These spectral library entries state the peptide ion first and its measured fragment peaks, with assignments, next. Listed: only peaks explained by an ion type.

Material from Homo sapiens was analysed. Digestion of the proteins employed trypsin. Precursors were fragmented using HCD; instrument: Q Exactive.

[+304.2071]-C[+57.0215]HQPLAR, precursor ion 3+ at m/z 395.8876
101.0714,240 <imm Q>
110.0717,1000 <imm H>
112.0873,71 <imm R-NH3>
157.1085,25 <y(1)-H2O>
157.1337,26 <internal LA-CO>
158.0925,113 <y(1)-NH3>
175.1191,354 <y(1)>
183.1494,193 <internal PL-CO>
185.1283,29 <internal LA>
211.1443,141 <internal PL>
228.6500,33 <y(4)++>
229.1296,111 <y(2)-NH3>
246.1562,136 <y(2)>
266.1248,64 <internal HQ>
282.1816,55 <internal PLA>
301.6552,41 <b(2)++>
305.2142,102 <whole tag>
342.2141,55 <y(3)-NH3>
359.2402,122 <y(3)>
365.6852,54 <b(3)++>
437.2507,231 <a(1)>
438.2808,33 <y(4)-H2O>
439.2661,98 <y(4)-NH3>
456.2932,789 <y(4)>
465.2454,614 <b(1)>
567.3245,132 <y(5)-NH3>
574.3099,165 <a(2)>
584.3512,74 <y(5)>
602.3043,159 <b(2)>
721.4103,52 <y(6)>
Confidence: confident, 99%

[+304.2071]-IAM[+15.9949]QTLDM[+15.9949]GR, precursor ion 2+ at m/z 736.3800
112.0872,86 <imm R-NH3>
158.0924,154 <y(1)-NH3>
175.1189,248 <y(1)>
215.1141,66 <y(2)-NH3>
232.1403,174 <y(2)>
305.2139,410 <whole tag>
315.1771,1000 <y(3)-CH4SO>
379.1758,259 <y(3)>
390.3033,416 <a(1)>
418.2985,420 <b(1)>
489.3358,244 <b(2)>
572.3741,77 <b(3)-CH4SO>
636.3716,100 <b(3)>
700.4312,73 <b(4)-CH4SO>
704.3824,359 <prec-CH4SO++>
772.3975,64 <y(7)-CH4SO>
801.4771,65 <b(5)-CH4SO>
990.4626,86 <y(9)-CH4SO>
1029.5905,156 <b(7)-CH4SO>
Confidence: confident, 99%

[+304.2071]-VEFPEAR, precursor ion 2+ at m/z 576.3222
102.0552,129 <imm E>
112.0870,105 <imm R-NH3>
120.0807,312 <imm F>
158.0921,206 <y(1)-NH3>
175.1186,618 <y(1)>
246.1556,463 <y(2)>
298.1391,68 <internal PEA>
305.2136,333 <whole tag>
376.2872,389 <a(1)>
404.2820,1000 <b(1)>
455.2239,175 <y(4)-NH3>
472.2509,83 <y(4)>
533.3244,260 <b(2)>
619.3190,215 <y(5)>
680.3917,150 <b(3)>
Confidence: probable, 90%

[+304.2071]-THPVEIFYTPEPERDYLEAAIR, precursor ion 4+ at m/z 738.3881
102.0555,59 <imm E>
110.0718,340 <imm H>
120.0812,242 <imm F>
136.0759,223 <imm Y>
158.0927,60 <y(1)-NH3>
169.1338,493 <internal PV-CO>
175.1193,363 <y(1)>
197.1288,216 <internal PV>
199.1080,99 <internal TP>
215.1395,87 <internal EI-CO>
227.1031,105 <internal PE>
229.1188,42 <internal VE>
233.1654,41 <internal IF-CO>
243.1343,80 <internal EI>
261.1602,48 <internal IF>
271.1769,65 <y(2)-NH3>
272.1645,210 <b(2)++>
283.1443,99 <internal FY-CO>
305.2147,104 <whole tag>
311.1392,63 <internal FY>
320.6909,74 <b(3)++>
326.1714,282 <internal PVE>
370.2255,208 <b(4)++>
378.2681,43 <a(1)>
406.2627,366 <b(1)>
430.2782,204 <y(4)>
434.7469,642 <b(5)++>
439.2555,46 <internal PVEI>
491.2892,136 <b(6)++>
515.3271,235 <a(2)>
525.3110,111 <b(2)-H2O>
543.3221,1000 <b(2)>
553.8027,63 <y(9)++>
658.3377,53 <y(11)-NH3++>
666.8499,238 <y(11)++>
779.8977,188 <y(13)++>
830.4216,91 <y(14)++>
835.4701,142 <y(7)>
868.4854,45 <b(5)>
911.9536,146 <y(15)++>
950.4971,64 <y(8)>
985.4885,174 <y(16)++>
1042.0305,111 <y(17)++>
1106.5509,144 <y(18)++>
1156.0862,47 <y(19)++>
1315.6689,91 <y(11)-NH3>
1541.7665,72 <y(13)-NH3>
Confidence: confident, 99%